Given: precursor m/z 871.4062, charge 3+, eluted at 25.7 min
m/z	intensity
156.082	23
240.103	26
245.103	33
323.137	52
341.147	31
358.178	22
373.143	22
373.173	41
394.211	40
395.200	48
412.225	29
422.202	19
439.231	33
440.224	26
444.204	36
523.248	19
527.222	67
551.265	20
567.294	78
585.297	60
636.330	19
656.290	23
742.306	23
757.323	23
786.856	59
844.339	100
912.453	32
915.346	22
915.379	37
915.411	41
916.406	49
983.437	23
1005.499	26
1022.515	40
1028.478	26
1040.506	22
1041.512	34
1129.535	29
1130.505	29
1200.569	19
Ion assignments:
- 156.082: y1
- 240.103: b2-17
- 245.103: int(PM[Oxidation])
- 341.147: b3-17
- 358.178: b3
- 373.143: int(EDQ)
- 439.231: b4-18
- 440.224: b4-17
- 527.222: y4
- 567.294: b5-18
- 585.297: b5
- 656.290: y12-17^2+
- 757.323: y6
- 786.856: y14^2+
- 844.339: y7
- 912.453: b8
- 915.379: y8
- 1022.515: b9-18
- 1028.478: y9
- 1040.506: b9
- 1129.535: y10
- 1200.569: y11
ID: QQTVQPETQPM[Oxidation]QATLASTEDQQH
Conf.: 99%
Molecular formula: C106H170N32O43S
Monoisotopic mass: 2611.1820 Da
Mass error: +5.6 ppm
Bonds covered: 12 of 22
Neutral mass: 2611.197 Da
Residues whose order the peaks leave open: Q1-T3, V4-Q5, P6-T8, P10-Q12, T18-E19, D20-Q22

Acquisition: Species in the dataset: Arabidopsis thaliana and Zea mays. Sucrose-gradient flotation centrifugation of membranes, optional free-flow electrophoresis fractionation, acetone precipitation, overnight trypsin digestion; nanoLC on C18 ChromXP trap and analytical columns (120 min) coupled to a TripleTOF 5600 plus. Proteins were digested with trypsin. The spectra were recorded on TripleTOF 5600.